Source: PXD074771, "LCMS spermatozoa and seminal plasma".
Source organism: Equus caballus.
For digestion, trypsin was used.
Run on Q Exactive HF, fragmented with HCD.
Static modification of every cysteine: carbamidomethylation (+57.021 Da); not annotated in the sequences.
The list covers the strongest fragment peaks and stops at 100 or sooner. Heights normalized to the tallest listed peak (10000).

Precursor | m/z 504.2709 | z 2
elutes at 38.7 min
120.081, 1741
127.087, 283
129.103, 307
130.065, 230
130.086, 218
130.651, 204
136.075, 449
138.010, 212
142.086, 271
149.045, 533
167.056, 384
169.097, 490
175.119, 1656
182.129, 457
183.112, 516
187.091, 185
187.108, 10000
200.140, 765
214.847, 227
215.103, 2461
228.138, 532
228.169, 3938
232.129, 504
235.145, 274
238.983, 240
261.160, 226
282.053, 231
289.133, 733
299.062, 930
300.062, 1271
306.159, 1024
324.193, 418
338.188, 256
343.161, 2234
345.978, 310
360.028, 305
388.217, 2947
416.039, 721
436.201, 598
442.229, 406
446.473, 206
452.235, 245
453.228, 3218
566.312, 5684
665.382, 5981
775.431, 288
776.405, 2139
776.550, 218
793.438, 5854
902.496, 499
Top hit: DVQVLFMR - 0.99
Mods: none
Chemical formula: C45H74N12O12S
Error: +0.3 ppm
Explained intensity: 69%
Bonds covered: 6 of 7
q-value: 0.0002
Protein's organism: Equus caballus
Observed mass: 1006.527 Da
Marked peaks: y1 = 175.119, y2 = 306.159, y3 = 453.228, y4 = 566.312, y5 = 665.382, y6 = 793.438, b2 = 215.103, b3 = 343.161, b4 = 442.229, y2-NH3 = 289.133, y3-NH3 = 436.201, y6-NH3 = 776.405, a2 = 187.108, int LF = 261.160, imm. F = 120.081